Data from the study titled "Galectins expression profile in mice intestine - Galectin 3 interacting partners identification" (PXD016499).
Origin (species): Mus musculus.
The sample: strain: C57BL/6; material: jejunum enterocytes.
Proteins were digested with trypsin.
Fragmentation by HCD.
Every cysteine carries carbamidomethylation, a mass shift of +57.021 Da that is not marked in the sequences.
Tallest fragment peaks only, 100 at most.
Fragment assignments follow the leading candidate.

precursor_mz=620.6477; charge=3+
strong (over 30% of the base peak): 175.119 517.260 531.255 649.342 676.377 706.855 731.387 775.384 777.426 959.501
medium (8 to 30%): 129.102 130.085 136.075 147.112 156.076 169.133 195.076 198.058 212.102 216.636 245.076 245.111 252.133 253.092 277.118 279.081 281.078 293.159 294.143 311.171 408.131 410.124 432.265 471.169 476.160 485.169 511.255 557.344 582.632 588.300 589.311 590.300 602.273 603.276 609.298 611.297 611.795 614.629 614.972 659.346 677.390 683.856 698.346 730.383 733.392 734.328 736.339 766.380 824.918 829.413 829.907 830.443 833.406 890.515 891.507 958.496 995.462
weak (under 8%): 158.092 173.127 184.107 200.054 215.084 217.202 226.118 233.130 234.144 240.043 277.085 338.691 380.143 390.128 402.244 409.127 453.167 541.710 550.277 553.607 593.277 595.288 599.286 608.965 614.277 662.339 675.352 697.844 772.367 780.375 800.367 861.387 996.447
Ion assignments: y1 +R = 175.119 | y3 +TR = 432.265 | y3^2+ = 216.636 | y5 +QD = 675.352 | y11^2+ = 649.342 | y12^2+ +N[+0.9840] = 706.855 | y13^2+ +H = 775.384 | y13^3+ = 517.260 | y14^2+ +V = 824.918 | y14^3+ = 550.277 | y15^3+ +P = 582.632 | b2 +NP = 212.102 | b3 +V = 311.171 | y1-NH3 = 158.092 | y12-H2O^2+ = 697.844 | y12-NH3^2+ = 698.346 | y13-H2O^2+ = 766.380 | b2-NH3 = 195.076 | b3-H2O = 293.159 | b3-NH3 = 294.143 | b6-H2O = 602.273 | a2 = 184.107 | precursor-NH3^3+ = 614.972
Peptide candidates: {"NPVHN[+0.9840]GHALLMQDTRR": 0.90}
PTMs: deamidation on N5
Theoretical neutral mass: 1858.9220 Da
Precursor mass error: -0.4 ppm
Cleavages seen: 8 of 15
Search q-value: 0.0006
Source protein: Bifunctional 3'-phosphoadenosine 5'-phosphosulfate synthase 2 (Papss2, O88428)
Residues: 418-433
Protein's organism: Mus musculus